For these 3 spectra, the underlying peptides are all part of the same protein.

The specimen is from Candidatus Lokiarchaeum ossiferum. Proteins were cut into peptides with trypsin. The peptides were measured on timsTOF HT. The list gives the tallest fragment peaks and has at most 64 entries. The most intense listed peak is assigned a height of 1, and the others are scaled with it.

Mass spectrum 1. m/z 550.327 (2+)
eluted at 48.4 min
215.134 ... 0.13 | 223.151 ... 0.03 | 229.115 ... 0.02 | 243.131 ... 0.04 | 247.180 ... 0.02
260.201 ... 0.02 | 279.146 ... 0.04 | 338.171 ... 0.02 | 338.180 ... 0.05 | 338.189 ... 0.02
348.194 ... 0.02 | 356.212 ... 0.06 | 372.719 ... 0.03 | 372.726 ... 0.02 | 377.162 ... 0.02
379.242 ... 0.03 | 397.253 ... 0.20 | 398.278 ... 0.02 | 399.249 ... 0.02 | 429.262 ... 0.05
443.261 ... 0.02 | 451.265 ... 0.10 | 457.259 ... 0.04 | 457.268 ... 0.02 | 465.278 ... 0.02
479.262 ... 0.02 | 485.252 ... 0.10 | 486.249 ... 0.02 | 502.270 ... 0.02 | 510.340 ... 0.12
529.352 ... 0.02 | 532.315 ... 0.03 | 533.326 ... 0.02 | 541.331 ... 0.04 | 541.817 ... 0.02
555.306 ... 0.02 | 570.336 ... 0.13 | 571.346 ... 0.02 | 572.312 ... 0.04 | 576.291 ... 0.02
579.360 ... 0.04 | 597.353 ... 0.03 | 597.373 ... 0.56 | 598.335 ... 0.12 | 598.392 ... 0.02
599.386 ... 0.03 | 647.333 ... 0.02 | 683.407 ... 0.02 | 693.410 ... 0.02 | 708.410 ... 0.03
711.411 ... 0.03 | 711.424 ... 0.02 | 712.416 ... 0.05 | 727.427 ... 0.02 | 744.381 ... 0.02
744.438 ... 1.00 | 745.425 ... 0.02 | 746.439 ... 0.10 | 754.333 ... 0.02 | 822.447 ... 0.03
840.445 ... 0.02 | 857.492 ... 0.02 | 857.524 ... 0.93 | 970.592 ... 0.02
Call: EILFSIHLK
Est. probability: 99%
Other possibilities: -
Ions assigned: 215.134 a2; 243.131 b2; 260.201 y2; 338.180 internal-SIH; 356.212 b3; 372.726 y6^2+; 379.242 y3-H2O; 397.253 y3; 429.262 y7^2+; 451.265 internal-SIHL; 510.340 y4; 541.331 precursor-H2O^2+; 541.817 precursor-NH3^2+; 572.312 b5-H2O; 579.360 y5-H2O; 597.373 y5; 727.427 y6-NH3; 744.438 y6; 822.447 b7-H2O; 840.445 b7; 857.524 y7; 970.592 y8

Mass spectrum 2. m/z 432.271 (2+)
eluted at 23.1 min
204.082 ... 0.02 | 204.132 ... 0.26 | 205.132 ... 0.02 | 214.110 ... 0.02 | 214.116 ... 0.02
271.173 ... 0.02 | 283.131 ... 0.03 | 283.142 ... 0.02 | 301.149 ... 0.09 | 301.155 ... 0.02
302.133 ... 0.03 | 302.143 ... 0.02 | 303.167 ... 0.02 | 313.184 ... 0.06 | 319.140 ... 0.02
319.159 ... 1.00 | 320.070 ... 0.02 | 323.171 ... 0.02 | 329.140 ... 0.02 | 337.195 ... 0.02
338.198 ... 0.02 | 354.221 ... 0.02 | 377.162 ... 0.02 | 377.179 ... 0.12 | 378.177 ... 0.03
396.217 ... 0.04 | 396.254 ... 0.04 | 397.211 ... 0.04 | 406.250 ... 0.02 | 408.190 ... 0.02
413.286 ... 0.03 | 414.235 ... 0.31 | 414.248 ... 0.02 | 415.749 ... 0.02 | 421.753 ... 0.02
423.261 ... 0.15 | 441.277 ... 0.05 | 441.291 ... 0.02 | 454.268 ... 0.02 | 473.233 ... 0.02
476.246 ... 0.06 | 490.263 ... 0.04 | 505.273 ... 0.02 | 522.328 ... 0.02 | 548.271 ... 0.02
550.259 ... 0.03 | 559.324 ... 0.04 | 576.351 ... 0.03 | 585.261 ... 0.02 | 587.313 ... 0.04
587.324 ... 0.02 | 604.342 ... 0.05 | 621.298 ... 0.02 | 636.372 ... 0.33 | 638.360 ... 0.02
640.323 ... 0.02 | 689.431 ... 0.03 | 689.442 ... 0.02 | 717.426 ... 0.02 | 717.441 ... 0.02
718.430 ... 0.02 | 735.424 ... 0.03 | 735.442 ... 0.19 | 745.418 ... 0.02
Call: KVNVYLK
Est. probability: 98%
Other possibilities: -
Ions assigned: 313.184 internal-VNV; 377.179 internal-NVY; 413.286 a4; 423.261 y3; 441.277 b4; 490.263 internal-NVYL; 522.328 y4; 576.351 a5; 587.324 b5-NH3; 604.342 b5; 636.372 y5; 689.431 a6; 717.426 b6; 735.442 y6

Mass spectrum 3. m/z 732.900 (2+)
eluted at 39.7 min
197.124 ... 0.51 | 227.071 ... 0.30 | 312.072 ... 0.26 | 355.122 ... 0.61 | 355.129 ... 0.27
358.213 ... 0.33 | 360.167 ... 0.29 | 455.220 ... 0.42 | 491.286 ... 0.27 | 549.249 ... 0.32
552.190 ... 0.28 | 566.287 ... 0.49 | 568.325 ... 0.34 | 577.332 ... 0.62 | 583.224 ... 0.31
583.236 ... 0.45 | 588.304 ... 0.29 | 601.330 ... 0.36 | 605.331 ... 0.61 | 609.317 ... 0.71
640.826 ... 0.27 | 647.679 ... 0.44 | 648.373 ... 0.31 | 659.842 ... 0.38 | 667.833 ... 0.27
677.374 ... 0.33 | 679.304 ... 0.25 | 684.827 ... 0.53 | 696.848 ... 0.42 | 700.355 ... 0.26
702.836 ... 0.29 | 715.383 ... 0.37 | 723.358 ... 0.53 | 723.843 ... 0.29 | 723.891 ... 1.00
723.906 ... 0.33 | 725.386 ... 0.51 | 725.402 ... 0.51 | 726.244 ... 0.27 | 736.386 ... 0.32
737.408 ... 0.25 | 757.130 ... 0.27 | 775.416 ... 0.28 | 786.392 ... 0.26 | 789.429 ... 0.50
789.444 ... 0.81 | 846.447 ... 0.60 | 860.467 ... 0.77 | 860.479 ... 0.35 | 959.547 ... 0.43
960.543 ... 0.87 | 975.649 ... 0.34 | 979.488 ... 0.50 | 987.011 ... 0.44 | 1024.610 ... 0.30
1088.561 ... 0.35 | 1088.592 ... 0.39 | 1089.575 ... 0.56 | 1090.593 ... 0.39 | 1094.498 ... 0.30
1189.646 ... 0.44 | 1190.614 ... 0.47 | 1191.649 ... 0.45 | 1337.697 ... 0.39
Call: KFTEVAGIEIETK
Est. probability: 99%
Other possibilities: -
Ions assigned: 577.332 a5; 588.304 b5-NH3; 601.330 y5-H2O; 605.331 b5; 609.317 b11^2+; 659.842 b12^2+; 715.383 b7-H2O; 723.891 precursor-H2O^2+; 789.429 y7; 860.467 y8; 959.547 y9; 1088.592 b10; 1189.646 y11

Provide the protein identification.
Isocitrate dehydrogenase (NADP(+)) (NEF87_000071, A0ABY6HMJ4).

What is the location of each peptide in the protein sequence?
KFTEVAGIEIETK (30-42), EILFSIHLK (251-259), KVNVYLK (505-511).

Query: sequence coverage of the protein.
4% of the sequence (29 out of 744 residues).